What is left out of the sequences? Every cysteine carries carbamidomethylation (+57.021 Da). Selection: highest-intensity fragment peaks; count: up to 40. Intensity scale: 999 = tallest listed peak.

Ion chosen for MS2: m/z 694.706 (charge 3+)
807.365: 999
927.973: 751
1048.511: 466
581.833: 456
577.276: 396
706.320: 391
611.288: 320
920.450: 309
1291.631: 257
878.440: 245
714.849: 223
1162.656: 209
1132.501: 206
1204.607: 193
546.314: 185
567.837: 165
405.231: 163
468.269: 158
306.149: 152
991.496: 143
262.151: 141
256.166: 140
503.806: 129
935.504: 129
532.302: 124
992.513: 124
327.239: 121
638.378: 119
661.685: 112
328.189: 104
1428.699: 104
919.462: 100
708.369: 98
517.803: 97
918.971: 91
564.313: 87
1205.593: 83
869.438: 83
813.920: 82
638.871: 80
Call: VKVEVVHSGVGAITEGDVMR - confident
Chemical formula: C89H152N26O29S; Calculated monoisotopic mass: 2081.0939 Da; Bonds covered: 15 of 19; Protein match: Translation initiation factor IF-2 (infB, Q1DAM6); Observed mass: 2081.096 Da
Peak assignments: 327.239 -> b3, 328.189 -> VEV internal, 405.231 -> y3, 468.269 -> b9(2+), 517.803 -> b10(2+), 546.314 -> b11(2+), 577.276 -> y5, 581.833 -> b12(2+), 638.378 -> b13(2+), 661.685 -> y19(3+), 706.320 -> y6, 714.849 -> y14(2+), 807.365 -> y7, 813.920 -> y16(2+), 869.438 -> y17-H2O(2+), 878.440 -> y17(2+), 918.971 -> y18-H2O(2+), 919.462 -> y18-NH3(2+), 920.450 -> y8, 927.973 -> y18(2+), 991.496 -> y9, 1048.511 -> y10, 1162.656 -> b12, 1204.607 -> y12, 1291.631 -> y13, 1428.699 -> y14

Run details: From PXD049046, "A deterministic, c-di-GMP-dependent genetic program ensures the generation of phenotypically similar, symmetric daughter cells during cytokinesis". Sample organism: Myxococcus xanthus. Recorded for this sample: material: cells; treatment: biotin 100 µM and cephalexin 35 µg/ml; time: 4 h; medium: 1% CTT liquid medium; extract: streptavidin enrichment of biotinylated proteins, on-bead tryptic digest. Digestion enzyme: trypsin. The peptide ions were fragmented by HCD; the mass spectrometer was Orbitrap Exploris 480.